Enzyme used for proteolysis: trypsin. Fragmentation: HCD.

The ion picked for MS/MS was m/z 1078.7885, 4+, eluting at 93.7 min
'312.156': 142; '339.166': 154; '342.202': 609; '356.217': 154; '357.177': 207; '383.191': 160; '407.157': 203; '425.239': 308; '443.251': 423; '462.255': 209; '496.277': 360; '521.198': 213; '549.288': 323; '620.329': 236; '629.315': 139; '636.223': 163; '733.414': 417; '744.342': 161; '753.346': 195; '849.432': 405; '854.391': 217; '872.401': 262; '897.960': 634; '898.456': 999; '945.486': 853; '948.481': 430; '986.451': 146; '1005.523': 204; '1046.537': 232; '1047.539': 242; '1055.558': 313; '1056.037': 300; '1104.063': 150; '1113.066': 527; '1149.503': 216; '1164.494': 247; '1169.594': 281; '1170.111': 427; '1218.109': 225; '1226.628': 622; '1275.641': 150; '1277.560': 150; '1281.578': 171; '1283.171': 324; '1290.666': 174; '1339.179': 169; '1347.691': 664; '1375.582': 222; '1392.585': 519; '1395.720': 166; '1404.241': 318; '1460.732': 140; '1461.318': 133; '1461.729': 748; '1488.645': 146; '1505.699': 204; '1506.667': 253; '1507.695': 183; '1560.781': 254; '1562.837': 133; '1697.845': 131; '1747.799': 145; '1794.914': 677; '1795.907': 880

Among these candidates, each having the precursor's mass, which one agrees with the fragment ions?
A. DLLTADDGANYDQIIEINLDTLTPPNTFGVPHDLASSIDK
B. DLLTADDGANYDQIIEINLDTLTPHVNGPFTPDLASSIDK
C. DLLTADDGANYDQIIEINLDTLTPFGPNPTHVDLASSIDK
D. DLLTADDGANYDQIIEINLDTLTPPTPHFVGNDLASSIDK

Which one? B, DLLTADDGANYDQIIEINLDTLTPHVNGPFTPDLASSIDK. Matches (b and y ions) = 26 for A, 31 for B, 26 for C and 26 for D.

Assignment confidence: 99%
Peak labels:
| m/z | ion |
|---|---|
| 342.202 | b3 |
| 356.217 | int IIE |
| 357.177 | int DQI |
| 407.157 | int YDQ |
| 425.239 | b4-H2O |
| 443.251 | b4 |
| 462.255 | y4 |
| 496.277 | b5-H2O |
| 521.198 | int NYDQ |
| 549.288 | y5 |
| 620.329 | y6 |
| 629.315 | b6 |
| 733.414 | y7 |
| 744.342 | b7 |
| 849.432 | y16^2 |
| 854.391 | b9-H2O |
| 872.401 | b9 |
| 897.960 | y17^2 |
| 898.456 | y17^2 iso1 |
| 945.486 | y9 |
| 948.481 | y18^2 |
| 986.451 | b10 |
| 1046.537 | y10 |
| 1047.539 | y10 iso1 |
| 1055.558 | y20^2 |
| 1104.063 | y21-H2O^2 |
| 1113.066 | y21^2 |
| 1149.503 | b11 |
| 1169.594 | y22^2 |
| 1218.109 | y23-NH3^2 |
| 1226.628 | y23^2 |
| 1283.171 | y24^2 |
| 1290.666 | y12 |
| 1339.179 | y25-NH3^2 |
| 1347.691 | y13 |
| 1375.582 | b13-NH3 |
| 1392.585 | b13 |
| 1395.720 | y26-NH3^2 |
| 1404.241 | y26^2 |
| 1461.729 | y14 |
| 1488.645 | b14-NH3 |
| 1505.699 | b14 |
| 1560.781 | y15 |
| 1697.845 | y16 |
| 1747.799 | b16 |
| 1794.914 | y17 |
| 1795.907 | y17 iso1 |